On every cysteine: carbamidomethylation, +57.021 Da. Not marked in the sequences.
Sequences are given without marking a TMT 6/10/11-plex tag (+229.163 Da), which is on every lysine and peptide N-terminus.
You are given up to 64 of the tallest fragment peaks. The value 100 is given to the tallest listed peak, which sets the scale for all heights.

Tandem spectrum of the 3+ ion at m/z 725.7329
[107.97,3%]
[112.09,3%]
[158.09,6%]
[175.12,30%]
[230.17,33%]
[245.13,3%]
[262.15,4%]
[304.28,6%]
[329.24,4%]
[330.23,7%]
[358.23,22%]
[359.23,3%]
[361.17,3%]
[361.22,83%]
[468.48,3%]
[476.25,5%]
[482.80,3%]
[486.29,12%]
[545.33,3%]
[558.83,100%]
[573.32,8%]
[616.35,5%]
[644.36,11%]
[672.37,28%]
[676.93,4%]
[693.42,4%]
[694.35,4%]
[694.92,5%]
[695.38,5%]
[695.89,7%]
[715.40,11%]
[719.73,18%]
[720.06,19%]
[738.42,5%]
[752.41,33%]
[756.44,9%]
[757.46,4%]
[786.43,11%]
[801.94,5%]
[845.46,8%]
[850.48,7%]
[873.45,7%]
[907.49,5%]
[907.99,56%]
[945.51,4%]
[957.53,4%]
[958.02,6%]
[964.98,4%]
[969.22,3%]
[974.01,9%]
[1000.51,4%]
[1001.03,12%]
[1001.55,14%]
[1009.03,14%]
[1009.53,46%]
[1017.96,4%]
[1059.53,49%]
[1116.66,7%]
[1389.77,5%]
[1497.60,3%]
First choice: QQSAAASADSKPVDVSR
Confidence: near certain
Chemical formula: C85[13C]8H157N25[15N]2O32
Calculated mass: 2174.1697 Da
Explained intensity: 78%
Bond coverage: 14 of 16
Protein match: Aminoacyl tRNA synthetase complex-interacting multifunctional protein 1 (Aimp1, Q4G079)
Position in protein: 147-163
Taxon: Rattus norvegicus
Precursor neutral mass: 2174.177 Da
Order not shown by the fragments: S10-K11, P12-V13
Marked peaks:
[107.97,3%] [unknown]
[112.09,3%] [immonium R-NH3]
[158.09,6%] [y1-NH3]
[175.12,30%] [y1]
[230.17,33%] [whole tag]
[245.13,3%] [y2-NH3]
[262.15,4%] [y2]
[304.28,6%] [unknown]
[329.24,4%] [unknown]
[330.23,7%] [a1]
[358.23,22%] [b1]
[359.23,3%] [unknown]
[361.17,3%] [unknown]
[361.22,83%] [y3]
[468.48,3%] [unknown]
[476.25,5%] [y4]
[482.80,3%] [unknown]
[486.29,12%] [b2]
[545.33,3%] [a3]
[558.83,100%] [y8 2+]
[573.32,8%] [b3]
[616.35,5%] [y9 2+]
[644.36,11%] [b4]
[672.37,28%] [y6]
[676.93,4%] [unknown]
[693.42,4%] [unknown]
[694.35,4%] [unknown]
[694.92,5%] [unknown]
[695.38,5%] [y11 2+]
[695.89,7%] [y11 2+ iso1]
[715.40,11%] [b5]
[719.73,18%] [precursor-H2O 3+]
[720.06,19%] [precursor-NH3 3+]
[738.42,5%] [unknown]
[752.41,33%] [b11 2+]
[756.44,9%] [unknown]
[757.46,4%] [unknown]
[786.43,11%] [b6]
[801.94,5%] [y14 2+]
[845.46,8%] [y15 2+]
[850.48,7%] [b13 2+]
[873.45,7%] [b7]
[907.49,5%] [unknown]
[907.99,56%] [b14 2+]
[945.51,4%] [unknown]
[957.53,4%] [b15 2+]
[958.02,6%] [unknown]
[964.98,4%] [unknown]
[969.22,3%] [unknown]
[974.01,9%] [unknown]
[1000.51,4%] [unknown]
[1001.03,12%] [b16 2+]
[1001.55,14%] [unknown]
[1009.03,14%] [unknown]
[1009.53,46%] [unknown]
[1017.96,4%] [unknown]
[1059.53,49%] [b9]
[1116.66,7%] [y8]
[1389.77,5%] [y11]
[1497.60,3%] [unknown]

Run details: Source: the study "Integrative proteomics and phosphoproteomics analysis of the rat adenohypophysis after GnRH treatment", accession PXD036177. Taxonomy: Rattus norvegicus. Conditions of this sample: material: adenohypophysis; multiplexed conditions: negative control and GnRH (gonadorelin) treated. Digest: trypsin. Fragmentation by HCD; spectra measured on Q Exactive HF.